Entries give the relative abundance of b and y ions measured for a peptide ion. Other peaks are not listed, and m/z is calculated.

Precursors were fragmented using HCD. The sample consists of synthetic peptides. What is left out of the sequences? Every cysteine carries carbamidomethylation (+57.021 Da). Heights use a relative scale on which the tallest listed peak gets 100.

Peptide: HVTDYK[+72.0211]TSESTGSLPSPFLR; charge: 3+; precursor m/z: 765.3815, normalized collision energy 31
"175.119","9" = y1
"237.135","7" = b2
"266.666","1" = y4^2
"288.203","1" = y2
"338.182","3" = b3
"358.708","11" = y6^2
"408.698","7" = b6^2
"435.271","1" = y3
"453.209","10" = b4
"459.222","8" = b7^2
"487.277","1" = y9^2
"502.738","3" = b8^2
"532.324","19" = y4
"567.259","2" = b9^2
"610.775","2" = b10^2
"616.273","5" = b5
"619.356","4" = y5
"689.810","1" = b12^2
"716.409","100" = y6
"789.868","1" = b14^2
"816.389","21" = b6
"829.493","7" = y7
"916.525","7" = y8
"917.436","13" = b7
"973.547","21" = y9
"1004.468","5" = b8
"1074.594","8" = y10
"1133.511","7" = b9
"1161.626","7" = y11
"1220.543","3" = b10
"1290.669","4" = y12
"1321.591","2" = b11
"1377.701","1" = y13
"1378.612","2" = b12
"1465.644","1" = b13
"1478.749","1" = y14
"1578.728","1" = b14

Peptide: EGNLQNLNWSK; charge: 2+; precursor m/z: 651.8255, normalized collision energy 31
"147.113","100" = y1
"187.071","41" = b2
"234.145","49" = y2
"301.114","86" = b3
"414.198","40" = b4
"420.224","46" = y3
"501.772","1" = y8^2
"534.267","60" = y4
"542.257","25" = b5
"647.351","36" = y5
"656.300","5" = b6
"761.394","62" = y6
"889.453","56" = y7
"1002.537","17" = y8
"1156.538","5" = b10
"1173.601","6" = y10

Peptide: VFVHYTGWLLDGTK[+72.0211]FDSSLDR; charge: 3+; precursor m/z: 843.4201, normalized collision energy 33
"175.119","43" = y1
"247.144","10" = b2
"290.146","7" = y2
"346.213","3" = b3
"403.230","9" = y3
"483.271","19" = b4
"490.262","11" = y4
"495.745","4" = b8^2
"520.256","4" = y8^2
"577.294","52" = y5
"646.335","16" = b5
"692.321","58" = y6
"747.382","11" = b6
"804.404","16" = b7
"839.389","100" = y7
"990.483","46" = b8
"1039.505","36" = y8
"1103.567","34" = b9
"1140.553","10" = y9
"1141.558","5" = y19^2
"1197.575","31" = y10
"1216.651","9" = b10
"1312.602","33" = y11
"1331.678","6" = b11
"1388.700","5" = b12
"1425.686","8" = y12
"1489.747","7" = b13

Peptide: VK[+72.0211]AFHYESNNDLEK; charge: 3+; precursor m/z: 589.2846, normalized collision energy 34
"147.113","100" = y1
"276.155","36" = y2
"300.192","59" = b2
"328.182","30" = b5^2
"371.229","18" = b3
"389.239","32" = y3
"409.713","9" = b6^2
"474.235","6" = b7^2
"504.266","9" = y4
"517.751","6" = b8^2
"518.297","10" = b4
"574.772","9" = b9^2
"618.309","14" = y5
"624.778","87" = y10^2
"655.356","31" = b5
"689.307","20" = b11^2
"698.312","18" = y11^2
"732.352","16" = y6
"733.831","34" = y12^2
"819.384","70" = y7
"833.889","89" = y13^2
"947.462","13" = b7
"948.427","74" = y8
"1111.490","91" = y9
"1148.537","7" = b9
"1248.549","18" = y10
"1377.607","12" = b11

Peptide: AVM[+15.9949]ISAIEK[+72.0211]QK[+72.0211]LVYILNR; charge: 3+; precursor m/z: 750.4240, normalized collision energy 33
"171.113","12" = b2
"175.119","41" = y1
"289.162","15" = y2
"318.148","50" = b3
"402.246","27" = y3
"431.232","10" = b4
"515.330","39" = y4
"589.301","14" = b6
"678.393","100" = y5
"702.385","11" = b7
"777.462","72" = y6
"831.428","13" = b8
"890.546","59" = y7
"1090.662","40" = y8
"1159.603","18" = b10
"1218.720","19" = y9
"1418.837","6" = y10

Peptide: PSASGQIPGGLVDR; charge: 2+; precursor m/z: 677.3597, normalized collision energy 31
"175.119","80" = y1
"185.092","18" = b2
"256.129","7" = b3
"290.146","10" = y2
"343.161","17" = b4
"389.214","7" = y3
"502.298","1" = y4
"528.241","19" = b6
"559.320","2" = y5
"628.833","2" = y13^2
"641.325","25" = b7
"713.394","100" = y7
"738.378","1" = b8
"795.400","1" = b9
"826.478","19" = y8
"852.421","1" = b10
"954.537","4" = y9
"1011.558","14" = y10
"1098.590","20" = y11
"1169.627","10" = y12
"1256.659","4" = y13

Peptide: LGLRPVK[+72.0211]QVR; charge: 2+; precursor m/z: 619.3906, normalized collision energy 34
"171.113","12" = b2
"175.119","83" = y1
"274.187","5" = y2
"284.197","5" = b3
"399.745","13" = y6^2
"418.771","8" = b7^2
"440.298","26" = b4
"477.796","4" = y7^2
"482.801","7" = b8^2
"562.849","8" = y9^2
"602.362","9" = y4
"636.419","10" = b6
"798.483","100" = y6
"836.535","18" = b7
"964.594","16" = b8
"1063.662","19" = b9

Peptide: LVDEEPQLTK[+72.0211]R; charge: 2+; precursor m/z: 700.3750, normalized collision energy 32
"175.119","23" = y1
"213.160","23" = b2
"328.187","18" = b3
"359.216","1" = y5^2
"375.235","8" = y2
"407.743","27" = y6^2
"457.229","15" = b4
"476.283","13" = y3
"586.272","6" = b5
"589.367","11" = y4
"643.833","1" = y10^2
"683.325","14" = b6
"717.425","3" = y5
"811.383","1" = b7
"814.478","100" = y6
"924.467","1" = b8
"943.521","16" = y7
"1072.563","9" = y8
"1187.590","47" = y9
"1286.659","3" = y10

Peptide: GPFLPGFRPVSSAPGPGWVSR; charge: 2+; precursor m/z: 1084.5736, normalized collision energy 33
"155.081","35" = b2
"175.119","42" = y1
"302.150","99" = b3
"701.373","12" = y6
"855.447","48" = y8
"872.478","21" = b8
"877.460","59" = y17^2
"934.002","16" = y18^2
"1100.548","17" = y11
"1296.670","100" = y13
"1313.700","43" = b13

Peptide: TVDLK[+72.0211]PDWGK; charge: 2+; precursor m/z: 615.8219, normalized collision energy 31
"147.113","8" = y1
"201.123","48" = b2
"204.134","7" = y2
"301.650","1" = y5^2
"316.150","36" = b3
"390.214","31" = y3
"401.708","2" = y6^2
"429.234","15" = b4
"458.250","3" = y7^2
"505.241","5" = y4
"515.764","1" = y8^2
"565.298","1" = y9^2
"602.293","100" = y5
"629.350","3" = b5
"726.403","1" = b6
"802.409","25" = y6
"841.430","1" = b7
"915.493","9" = y7
"1030.520","46" = y8
"1084.531","1" = b9
"1129.589","1" = y9

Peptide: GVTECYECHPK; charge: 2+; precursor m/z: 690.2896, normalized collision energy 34
"147.113","45" = y1
"157.097","52" = b2
"244.166","91" = y2
"258.145","49" = b3
"381.224","23" = y3
"497.199","34" = y7^2
"541.255","38" = y4
"612.245","21" = y9^2
"617.237","11" = b10^2
"670.298","34" = y5
"833.361","70" = y6
"993.392","100" = y7
"1122.434","35" = y8
"1223.482","50" = y9

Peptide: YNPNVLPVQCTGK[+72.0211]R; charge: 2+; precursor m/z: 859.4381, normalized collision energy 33
"175.119","100" = y1
"278.114","79" = b2
"489.209","25" = b4
"533.304","26" = y4
"588.278","58" = b5

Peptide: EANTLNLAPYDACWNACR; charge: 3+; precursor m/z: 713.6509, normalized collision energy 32
"175.119","80" = y1
"201.087","9" = b2
"315.130","5" = b3
"335.150","28" = y2
"406.187","50" = y3
"416.178","17" = b4
"433.673","6" = y6^2
"520.230","100" = y4
"608.237","7" = y9^2
"643.305","28" = b6
"656.763","80" = y10^2
"692.282","8" = y11^2
"706.309","99" = y5
"756.389","15" = b7
"866.340","81" = y6
"937.377","93" = y7
"1005.451","12" = y17^2
"1052.404","38" = y8
"1087.542","1" = b10
"1215.467","40" = y9
"1312.520","70" = y10